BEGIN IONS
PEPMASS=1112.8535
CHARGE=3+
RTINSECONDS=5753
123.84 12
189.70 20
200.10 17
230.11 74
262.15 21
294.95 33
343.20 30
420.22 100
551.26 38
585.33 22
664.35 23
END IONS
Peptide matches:
1) TQLLESMTDEVAQLVLADNEDQNDLMGTSR (0.60)
Measured neutral mass: 3335.539 Da
Peaks accounted for: 200.10 = AQ internal, 230.11 = b2, 262.15 = y2, 343.20 = b3, 420.22 = y4, 551.26 = y5, 585.33 = b5, 664.35 = y6

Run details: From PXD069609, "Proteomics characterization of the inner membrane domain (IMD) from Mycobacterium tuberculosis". The origin of the sample is Mycobacterium tuberculosis TBR27. Sample details: material: inner membrane domain fraction; medium: Middlebrook 7H9 with OADC. The proteins underwent trypsin digestion. The data come from Q Exactive.